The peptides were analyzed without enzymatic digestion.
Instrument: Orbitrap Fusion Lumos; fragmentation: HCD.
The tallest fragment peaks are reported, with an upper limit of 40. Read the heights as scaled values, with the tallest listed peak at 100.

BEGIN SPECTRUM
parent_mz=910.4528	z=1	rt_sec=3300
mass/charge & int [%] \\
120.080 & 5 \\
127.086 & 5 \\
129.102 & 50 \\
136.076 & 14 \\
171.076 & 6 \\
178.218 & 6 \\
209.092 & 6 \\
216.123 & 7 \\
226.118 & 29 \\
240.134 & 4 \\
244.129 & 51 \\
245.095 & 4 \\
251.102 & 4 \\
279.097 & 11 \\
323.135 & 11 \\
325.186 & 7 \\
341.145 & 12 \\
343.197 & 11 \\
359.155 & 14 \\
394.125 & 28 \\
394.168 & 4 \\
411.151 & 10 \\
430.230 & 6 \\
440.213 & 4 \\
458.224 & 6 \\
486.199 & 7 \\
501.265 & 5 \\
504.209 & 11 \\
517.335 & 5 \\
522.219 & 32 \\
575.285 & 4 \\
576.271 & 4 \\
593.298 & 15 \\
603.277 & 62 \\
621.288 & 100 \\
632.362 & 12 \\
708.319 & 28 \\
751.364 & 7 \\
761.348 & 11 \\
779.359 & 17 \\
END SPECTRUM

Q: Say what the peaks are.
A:
- 517.34: y5
- 632.36: y6 +D
- 279.10: b2 +YD
- 394.13: b3 +D
- 522.22: b4 +K
- 621.29: b5 +V
- 708.32: b6 +S
- 779.36: b7 +A
- 504.21: b4-H2O
- 603.28: b5-H2O
- 761.35: b7-H2O
- 251.10: a2
- 751.36: a7
- 244.13: int. DK
- 343.20: int. DKV
- 359.16: int. DDK
- 430.23: int. DKVS
- 458.22: int. DDKV
- 136.08: Imm-Y

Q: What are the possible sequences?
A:
#1 YDDKVSAL (0.99)

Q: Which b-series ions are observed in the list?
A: b2, b3, b4, b5, b6 and b7.

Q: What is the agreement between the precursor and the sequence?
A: Calculation gives m/z 910.4516, hence an error of +1.3 ppm.